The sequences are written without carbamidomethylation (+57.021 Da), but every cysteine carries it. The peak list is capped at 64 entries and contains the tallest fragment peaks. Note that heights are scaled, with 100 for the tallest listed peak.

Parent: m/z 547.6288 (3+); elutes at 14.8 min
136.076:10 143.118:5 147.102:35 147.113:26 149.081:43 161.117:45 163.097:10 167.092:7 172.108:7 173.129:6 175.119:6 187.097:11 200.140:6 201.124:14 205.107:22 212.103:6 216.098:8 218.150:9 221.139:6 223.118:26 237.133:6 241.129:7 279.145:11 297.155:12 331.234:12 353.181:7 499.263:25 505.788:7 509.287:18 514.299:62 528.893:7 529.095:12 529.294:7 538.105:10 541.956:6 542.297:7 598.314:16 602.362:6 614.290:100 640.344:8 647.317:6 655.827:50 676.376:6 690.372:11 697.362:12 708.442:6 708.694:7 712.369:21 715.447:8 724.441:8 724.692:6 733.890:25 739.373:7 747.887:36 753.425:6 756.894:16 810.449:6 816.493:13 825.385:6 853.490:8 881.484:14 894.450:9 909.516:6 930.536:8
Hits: {"DLRNDPNTIRDLAK": "near certain, 99%"}
Chemical formula: C68H117N23O24
Precursor error: +0.2 ppm
Matched intensity: 52%
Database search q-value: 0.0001
Protein: Ras-like GTP-binding protein Rho1 (Rho1, P48148)
Taxon: Drosophila melanogaster
Measured neutral mass: 1639.865 Da
Annotated peaks:
136.076 10 ?
143.118 5 ?
147.102 35 ?
147.113 26 y1
149.081 43 ?
161.117 45 ?
163.097 10 ?
167.092 7 ?
172.108 7 ?
173.129 6 ?
175.119 6 ?
187.097 11 ?
200.140 6 y2-H2O
201.124 14 a2
205.107 22 ?
212.103 6 int(PN)
216.098 8 int(NT)
218.150 9 y2
221.139 6 ?
223.118 26 ?
237.133 6 ?
241.129 7 b4-H2O++
279.145 11 ?
297.155 12 ?
331.234 12 y3
353.181 7 ?
499.263 25 b4
505.788 7 y9-NH3++
509.287 18 y13+++
514.299 62 y9++
528.893 7 ?
529.095 12 ?
529.294 7 ?
538.105 10 ?
541.956 6 parent-NH3+++
542.297 7 ?
598.314 16 b10++
602.362 6 y5
614.290 100 b5
640.344 8 ?
647.317 6 b11-NH3++
655.827 50 b11++
676.376 6 ?
690.372 11 ?
697.362 12 int(PNTIRD)
708.442 6 ?
708.694 7 ?
712.369 21 b12++
715.447 8 y6
724.441 8 ?
724.692 6 ?
733.890 25 ?
739.373 7 b13-NH3++
747.887 36 b13++
753.425 6 ?
756.894 16 ?
810.449 6 ?
816.493 13 y7
825.385 6 b7
853.490 8 ?
881.484 14 ?
894.450 9 ?
909.516 6 ?
930.536 8 y8

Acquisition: Species of origin: Drosophila melanogaster. The sample: material: ovary; genotype: transgenic Zucchini-TurboID; treatment: bait: Zucchini-TurboID; extract: streptavidin-enriched biotinylated peptides. Digest: trypsin. Instrument: Orbitrap Eclipse, HCD.